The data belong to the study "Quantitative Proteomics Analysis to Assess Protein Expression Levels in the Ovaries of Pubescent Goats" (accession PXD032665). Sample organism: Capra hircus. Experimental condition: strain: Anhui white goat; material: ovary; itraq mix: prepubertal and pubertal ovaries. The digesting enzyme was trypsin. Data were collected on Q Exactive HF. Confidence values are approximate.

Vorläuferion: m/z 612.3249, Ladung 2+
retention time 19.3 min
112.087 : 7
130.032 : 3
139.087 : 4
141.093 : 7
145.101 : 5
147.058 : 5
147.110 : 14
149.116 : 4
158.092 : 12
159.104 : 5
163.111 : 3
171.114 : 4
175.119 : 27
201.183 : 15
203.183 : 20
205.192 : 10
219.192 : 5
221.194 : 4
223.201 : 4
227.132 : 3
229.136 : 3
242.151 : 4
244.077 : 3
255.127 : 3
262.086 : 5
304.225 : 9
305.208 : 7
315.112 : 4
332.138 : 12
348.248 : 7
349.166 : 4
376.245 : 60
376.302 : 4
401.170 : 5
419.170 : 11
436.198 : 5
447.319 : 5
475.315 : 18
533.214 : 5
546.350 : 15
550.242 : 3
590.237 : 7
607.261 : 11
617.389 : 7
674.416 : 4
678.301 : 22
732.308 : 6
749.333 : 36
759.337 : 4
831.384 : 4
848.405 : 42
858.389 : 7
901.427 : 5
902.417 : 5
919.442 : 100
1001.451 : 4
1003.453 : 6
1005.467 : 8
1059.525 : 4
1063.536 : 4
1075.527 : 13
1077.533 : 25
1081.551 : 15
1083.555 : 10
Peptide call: (itraq8)-AVAAGNSC(pam)R (90%)
Modifications: an iTRAQ 8-plex tag on the N-terminus and propionamide on C8
Elemental formula: C42[13C]7H86N17[15N]O16S
Monoisotopic mass: 1222.6395 Da
Matched intensity: 49%
Neutral mass: 1222.635 Da
Residues whose order the peaks leave open: none
Annotation: 175.119 = y1 +R | 349.166 = y2 +C(pam) | 436.198 = y3 +S | 550.242 = y4 +N | 607.261 = y5 +G | 678.301 = y6 +A | 749.333 = y7 +A | 848.405 = y8 +V | 376.245 = b1 +(itraq8)-A | 475.315 = b2 +V | 546.350 = b3 +A | 617.389 = b4 +A | 674.416 = b5 +G | 158.092 = y1-NH3 | 332.138 = y2-NH3 | 419.170 = y3-NH3 | 533.214 = y4-NH3 | 590.237 = y5-NH3 | 732.308 = y7-NH3 | 831.384 = y8-NH3 | 348.248 = a1 | 447.319 = a2 | 171.114 = internal-VA | 242.151 = internal-VAA | 244.077 = internal-SC(pam)-H2O | 262.086 = internal-SC(pam) | 112.087 = imm. R-NH3